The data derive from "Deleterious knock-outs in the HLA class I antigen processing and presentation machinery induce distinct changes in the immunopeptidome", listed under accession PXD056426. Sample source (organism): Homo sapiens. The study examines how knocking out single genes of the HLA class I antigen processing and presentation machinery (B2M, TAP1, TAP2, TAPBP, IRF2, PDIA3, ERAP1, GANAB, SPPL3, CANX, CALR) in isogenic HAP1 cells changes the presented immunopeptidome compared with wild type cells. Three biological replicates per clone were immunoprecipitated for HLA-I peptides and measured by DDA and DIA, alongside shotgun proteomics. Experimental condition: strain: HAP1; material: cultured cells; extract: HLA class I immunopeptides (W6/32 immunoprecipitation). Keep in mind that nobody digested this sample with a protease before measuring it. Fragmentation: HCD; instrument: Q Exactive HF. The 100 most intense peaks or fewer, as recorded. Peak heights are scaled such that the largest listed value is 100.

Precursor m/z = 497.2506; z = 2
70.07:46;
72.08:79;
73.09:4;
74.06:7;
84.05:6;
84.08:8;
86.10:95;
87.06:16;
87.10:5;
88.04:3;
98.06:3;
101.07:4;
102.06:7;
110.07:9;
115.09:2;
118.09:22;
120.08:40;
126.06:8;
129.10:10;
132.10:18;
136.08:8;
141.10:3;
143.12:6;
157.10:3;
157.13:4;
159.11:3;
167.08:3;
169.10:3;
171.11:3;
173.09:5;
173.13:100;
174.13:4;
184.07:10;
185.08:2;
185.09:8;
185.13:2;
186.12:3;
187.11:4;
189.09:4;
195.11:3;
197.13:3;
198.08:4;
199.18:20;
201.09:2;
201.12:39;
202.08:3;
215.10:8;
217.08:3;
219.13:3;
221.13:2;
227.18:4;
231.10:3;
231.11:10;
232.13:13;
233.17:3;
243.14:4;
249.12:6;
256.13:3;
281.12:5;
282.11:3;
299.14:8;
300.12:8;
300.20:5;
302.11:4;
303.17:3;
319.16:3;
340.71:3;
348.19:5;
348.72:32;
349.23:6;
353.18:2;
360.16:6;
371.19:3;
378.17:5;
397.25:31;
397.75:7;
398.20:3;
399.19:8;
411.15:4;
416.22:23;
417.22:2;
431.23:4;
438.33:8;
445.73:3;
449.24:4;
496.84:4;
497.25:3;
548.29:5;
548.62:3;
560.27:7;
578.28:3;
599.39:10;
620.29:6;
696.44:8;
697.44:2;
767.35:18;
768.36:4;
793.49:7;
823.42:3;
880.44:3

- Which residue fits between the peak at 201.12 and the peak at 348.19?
  For a gap of 147.07, the match is phenylalanine (F), with residue mass 147.07.

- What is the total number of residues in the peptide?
  The peptide has 9 residues.

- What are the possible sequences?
  SLFTEPSNV, 99%

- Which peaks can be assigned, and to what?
  70.07: P immonium, 72.08: V immonium, 73.09: V immonium isotope, 74.06: T immonium, 84.05: E-H2O immonium, 86.10: L/I immonium, 87.06: N immonium, 87.10: L/I immonium isotope, 102.06: E immonium, 118.09: y1+, 120.08: F immonium, 157.10: int PS-CO, 167.08: int PS-H2O, 173.13: a2+, 174.13: a2+ isotope, 184.07: int SN-H2O, 185.08: int SN-H2O isotope, 185.09: int PS, 201.12: b2+, 202.08: int SN, 215.10: y2-NH3+, 221.13: int FT-CO, 231.10: int TE, 231.11: int FT-H2O, 232.13: y2+, 249.12: int FT, 281.12: int PSN-H2O, 299.14: int PSN, 319.16: y3+, 348.19: b3+, 360.16: int FTE-H2O, 378.17: int FTE, 398.20: y4-H2O+, 399.19: y4-NH3+, 416.22: y4+, 417.22: y4+ isotope, 431.23: b4-H2O+, 449.24: b4+, 497.25: parent++, 560.27: b5-H2O+, 578.28: b5+

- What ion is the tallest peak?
  m/z 173.13 is a2+: the first 2 residues (SL), charge 1+, minus CO.

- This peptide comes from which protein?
  Testis-expressed protein 15 (TEX15, Q9BXT5), residues 877 to 885.